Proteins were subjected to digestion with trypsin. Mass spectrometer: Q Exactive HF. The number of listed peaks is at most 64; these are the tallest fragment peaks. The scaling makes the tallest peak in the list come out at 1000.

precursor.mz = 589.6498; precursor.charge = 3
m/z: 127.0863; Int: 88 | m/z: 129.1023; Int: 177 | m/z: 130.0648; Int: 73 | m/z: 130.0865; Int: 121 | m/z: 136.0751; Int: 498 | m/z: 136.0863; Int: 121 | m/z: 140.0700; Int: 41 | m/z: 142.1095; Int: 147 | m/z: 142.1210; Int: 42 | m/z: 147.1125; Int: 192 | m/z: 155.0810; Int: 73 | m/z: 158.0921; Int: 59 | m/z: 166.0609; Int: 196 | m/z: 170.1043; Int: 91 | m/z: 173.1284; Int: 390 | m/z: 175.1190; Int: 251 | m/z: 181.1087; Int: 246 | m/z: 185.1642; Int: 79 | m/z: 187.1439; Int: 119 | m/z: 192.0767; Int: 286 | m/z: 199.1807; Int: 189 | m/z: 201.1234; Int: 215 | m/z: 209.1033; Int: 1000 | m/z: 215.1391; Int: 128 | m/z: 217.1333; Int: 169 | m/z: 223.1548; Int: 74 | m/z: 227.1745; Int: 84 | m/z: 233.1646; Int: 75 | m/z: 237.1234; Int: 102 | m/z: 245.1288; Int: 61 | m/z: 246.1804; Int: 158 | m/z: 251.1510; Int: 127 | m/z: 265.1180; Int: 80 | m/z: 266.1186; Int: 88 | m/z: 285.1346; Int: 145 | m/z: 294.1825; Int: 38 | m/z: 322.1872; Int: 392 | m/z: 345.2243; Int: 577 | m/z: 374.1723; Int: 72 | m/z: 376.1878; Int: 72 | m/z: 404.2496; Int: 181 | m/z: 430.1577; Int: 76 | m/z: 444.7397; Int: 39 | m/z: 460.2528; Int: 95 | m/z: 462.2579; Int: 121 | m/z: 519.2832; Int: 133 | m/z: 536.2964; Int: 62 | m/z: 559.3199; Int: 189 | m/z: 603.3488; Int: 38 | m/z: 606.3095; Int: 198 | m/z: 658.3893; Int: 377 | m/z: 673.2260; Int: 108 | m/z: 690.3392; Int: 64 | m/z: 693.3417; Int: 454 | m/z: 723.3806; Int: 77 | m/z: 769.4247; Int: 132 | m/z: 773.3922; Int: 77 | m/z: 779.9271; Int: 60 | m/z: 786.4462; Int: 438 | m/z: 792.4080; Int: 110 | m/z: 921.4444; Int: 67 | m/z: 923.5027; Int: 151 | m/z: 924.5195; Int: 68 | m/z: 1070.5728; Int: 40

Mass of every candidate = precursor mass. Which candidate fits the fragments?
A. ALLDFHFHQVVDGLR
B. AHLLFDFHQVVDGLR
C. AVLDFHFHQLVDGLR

Answer: B
For the b and y ions, the match counts are 9 for A, 13 for B and 4 for C.

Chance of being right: 0.99
Ions assigned:
ion	m/z
y_1-NH3+	158.0921
y_1+	175.1190
a_2+	181.1087
internal LL-CO	199.1807
b_2+	209.1033
internal HL-CO	223.1548
internal LL	227.1745
internal HL	251.1510
internal FH	285.1346
b_3+	322.1872
y_3+	345.2243
internal LFD	376.1878
y_4+	460.2528
y_8++	462.2579
y_5+	559.3199
y_6+	658.3893
y_12++	723.3806
y_7-NH3+	769.4247
y_13++	779.9271
y_7+	786.4462
y_8+	923.5027
y_9+	1070.5728